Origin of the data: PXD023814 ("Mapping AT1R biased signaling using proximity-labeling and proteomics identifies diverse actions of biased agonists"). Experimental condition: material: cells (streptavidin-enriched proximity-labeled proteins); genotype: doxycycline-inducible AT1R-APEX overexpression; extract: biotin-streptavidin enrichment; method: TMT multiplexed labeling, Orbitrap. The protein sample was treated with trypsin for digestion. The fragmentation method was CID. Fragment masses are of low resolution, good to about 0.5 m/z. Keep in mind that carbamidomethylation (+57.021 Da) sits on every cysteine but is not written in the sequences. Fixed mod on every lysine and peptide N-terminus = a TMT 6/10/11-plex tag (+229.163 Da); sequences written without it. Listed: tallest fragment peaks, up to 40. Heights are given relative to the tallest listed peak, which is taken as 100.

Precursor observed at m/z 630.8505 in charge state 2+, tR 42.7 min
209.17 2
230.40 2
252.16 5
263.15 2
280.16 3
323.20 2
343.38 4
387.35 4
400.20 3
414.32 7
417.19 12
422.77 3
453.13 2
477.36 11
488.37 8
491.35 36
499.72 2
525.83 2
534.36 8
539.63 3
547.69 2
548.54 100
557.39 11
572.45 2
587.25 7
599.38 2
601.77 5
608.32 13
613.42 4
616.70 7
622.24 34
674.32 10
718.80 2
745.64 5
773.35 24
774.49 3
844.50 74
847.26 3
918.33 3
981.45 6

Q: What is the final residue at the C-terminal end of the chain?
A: It is phenylalanine (F).

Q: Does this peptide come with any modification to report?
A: No.

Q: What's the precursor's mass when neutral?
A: 1259.686 Da, i.e. (m/z − 1.00728) × 2.

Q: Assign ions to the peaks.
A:
ion	m/z
y2-NH3	263.15
y2	280.16
b1	343.38
y3-NH3	400.20
b2	414.32
y3	417.19
y4	488.37
b7²⁺	491.35
b8²⁺	548.54
y5	587.25
prec-H2O²⁺	622.24
b4	674.32
b5	773.35
b5 13C	774.49
b6	844.50
y7	847.26
y8	918.33
b7	981.45

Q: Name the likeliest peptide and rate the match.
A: {"IAPYVAHNF": 0.99}

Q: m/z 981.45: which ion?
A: The ion b7 accounts for m/z 981.45: the first 7 residues (IAPYVAH), charge 1+.

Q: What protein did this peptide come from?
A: Pyruvate carboxylase, mitochondrial (PC, P11498), residues 590 to 598.